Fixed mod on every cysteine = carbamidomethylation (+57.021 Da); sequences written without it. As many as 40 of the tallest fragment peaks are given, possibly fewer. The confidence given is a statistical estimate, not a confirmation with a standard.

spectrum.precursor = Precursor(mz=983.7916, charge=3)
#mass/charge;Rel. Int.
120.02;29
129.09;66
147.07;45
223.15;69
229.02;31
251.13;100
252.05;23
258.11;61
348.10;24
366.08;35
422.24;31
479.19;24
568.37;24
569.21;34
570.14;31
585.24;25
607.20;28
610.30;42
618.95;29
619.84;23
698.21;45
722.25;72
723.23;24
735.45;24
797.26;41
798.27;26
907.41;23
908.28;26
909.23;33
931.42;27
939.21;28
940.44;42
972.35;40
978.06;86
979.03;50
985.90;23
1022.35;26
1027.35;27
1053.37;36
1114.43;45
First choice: HLDLQDWNNTENTADEQKVEFFQK [0.99]
Chemical formula: C129H189N35O45; Matched intensity: 63%; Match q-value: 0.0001; From protein: ATP-dependent DNA helicase 2 subunit 1 (Irbp, Q23976)
Ion assignments: b2 at 251.13, precursor-H2O+++ at 978.06, b6 at 722.25, a2 at 223.15, y1-H2O at 129.09, y5 at 698.21, y18++ at 1114.43, y1 at 147.07, y6 at 797.26, y8 at 1053.37, b3 at 366.08, y4 at 569.21, y3 at 422.24, imm F at 120.02, b5 at 607.20, b7 at 908.28, b8 at 1022.35, y6 isotope at 798.27, b6 isotope at 723.23, b3-H2O at 348.10, b4 at 479.19, y12++ at 735.45, y15++ or y7-H2O at 907.41

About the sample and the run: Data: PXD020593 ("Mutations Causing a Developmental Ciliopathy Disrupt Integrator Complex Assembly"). The study's record names Drosophila melanogaster and Homo sapiens. The sample: strain: S2. Proteins were subjected to digestion with trypsin. Which instrument? Orbitrap Fusion. Expect fragment mass errors of up to 0.5 m/z.